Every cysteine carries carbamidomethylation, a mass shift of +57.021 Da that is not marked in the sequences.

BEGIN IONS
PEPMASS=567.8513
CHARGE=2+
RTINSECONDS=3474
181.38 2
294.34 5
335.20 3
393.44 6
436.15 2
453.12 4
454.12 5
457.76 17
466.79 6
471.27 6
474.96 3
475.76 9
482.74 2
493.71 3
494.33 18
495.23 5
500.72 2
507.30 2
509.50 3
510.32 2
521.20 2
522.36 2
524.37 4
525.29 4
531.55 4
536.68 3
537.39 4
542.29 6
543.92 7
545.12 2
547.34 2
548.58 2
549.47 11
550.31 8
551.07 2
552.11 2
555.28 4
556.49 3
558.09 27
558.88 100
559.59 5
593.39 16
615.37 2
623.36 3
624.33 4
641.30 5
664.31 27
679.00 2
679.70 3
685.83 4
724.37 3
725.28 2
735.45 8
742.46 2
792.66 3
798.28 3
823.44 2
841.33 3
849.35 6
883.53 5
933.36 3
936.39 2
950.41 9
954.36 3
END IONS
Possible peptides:
1. LATNAAVTVLR(+6) [high, 99%]
Modifications: a heavy SILAC label on R11 | Chemical formula: C43[13C]6H89N15O15 | Calculated mass: 1133.6864 Da | Error: +1.5 ppm | Share of listed intensity explained: 54% | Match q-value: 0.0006 | Measured neutral mass: 1133.688 Da
Matched peaks: 558.88 [precursor-H2O++]; 664.31 [y6]; 494.33 [y4]; 593.39 [y5]; 950.41 [y9]; 475.76 [y9++]; 735.45 [y7]; 471.27 [b5]; 542.29 [b6]; 454.12 [b5-NH3]; 641.30 [b7]; 495.23 [y4 iso1]; 294.34 [y2]; 624.33 [b7-NH3]; 623.36 [b7-H2O]; 724.37 [b8-H2O]; 823.44 [b9-H2O]; 742.46 [b8]

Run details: The sample was taken from Mus musculus. Experimental condition: strain: TtT/GF; material: cultured cells; silac mix: vehicle (light) and SB431542 TGFβ receptor I inhibitor (heavy); fraction: fraction 22. Peptides were generated by digestion with trypsin. Spectra from LTQ Orbitrap. Fragment m/z values are accurate only to about 0.5.